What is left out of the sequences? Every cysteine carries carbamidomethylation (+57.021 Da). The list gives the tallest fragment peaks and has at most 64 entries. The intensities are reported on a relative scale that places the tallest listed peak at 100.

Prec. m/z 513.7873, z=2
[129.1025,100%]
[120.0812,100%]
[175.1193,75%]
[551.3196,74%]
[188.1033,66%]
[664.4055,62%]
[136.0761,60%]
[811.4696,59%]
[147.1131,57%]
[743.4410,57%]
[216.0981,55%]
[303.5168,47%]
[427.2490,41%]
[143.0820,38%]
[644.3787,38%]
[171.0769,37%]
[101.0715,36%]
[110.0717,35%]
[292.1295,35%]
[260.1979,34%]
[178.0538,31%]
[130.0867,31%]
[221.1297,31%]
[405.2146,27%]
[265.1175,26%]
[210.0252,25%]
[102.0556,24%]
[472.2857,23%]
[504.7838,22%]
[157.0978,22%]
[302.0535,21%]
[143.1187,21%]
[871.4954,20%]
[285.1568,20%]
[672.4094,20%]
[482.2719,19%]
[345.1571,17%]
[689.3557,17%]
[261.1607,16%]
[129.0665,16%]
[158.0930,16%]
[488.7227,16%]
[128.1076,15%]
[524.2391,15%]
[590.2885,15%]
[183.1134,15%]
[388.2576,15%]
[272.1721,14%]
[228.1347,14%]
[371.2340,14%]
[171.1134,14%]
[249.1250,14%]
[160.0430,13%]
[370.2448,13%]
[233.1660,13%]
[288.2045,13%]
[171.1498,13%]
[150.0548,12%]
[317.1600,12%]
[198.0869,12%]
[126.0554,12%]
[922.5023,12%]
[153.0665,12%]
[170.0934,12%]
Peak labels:
mz,ion
147.1131,y1
260.1979,y2
388.2576,y3
551.3196,y4
664.4055,y5
811.4696,y6
216.0981,b2
129.1025,y1-H2O
130.0867,y1-NH3
370.2448,y3-H2O
371.2340,y3-NH3
198.0869,b2-H2O
345.1571,b3-H2O
188.1033,a2
504.7838,precursor-H2O++
405.2146,IYQ internal
101.0715,immonium Q
120.0812,immonium F
136.0761,immonium Y
Candidate: NTFIYQIK - confident, 99%
Chemical formula: C49H75N11O13
Theoretical neutral mass: 1025.5546 Da
Precursor error: +5.3 ppm
Matched intensity: 46%
Backbone bonds with an ion: 6 of 7
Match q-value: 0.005
From protein: Uncharacterized protein (KB449_06030, A0ABT6TCF1)
Location: 322-329
Order not fixed by the main ion series: N1-T2

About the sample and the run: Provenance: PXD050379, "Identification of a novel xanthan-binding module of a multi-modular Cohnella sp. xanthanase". The sample originates from Cohnella sp. Sample details: strain: 56 VKM B-36720; genome: JAZDQE000000000; material: culture supernatant (secretome); extract: in-gel tryptic digest. The digestion used trypsin. The instrument was Q Exactive HF, and the fragmentation method was HCD.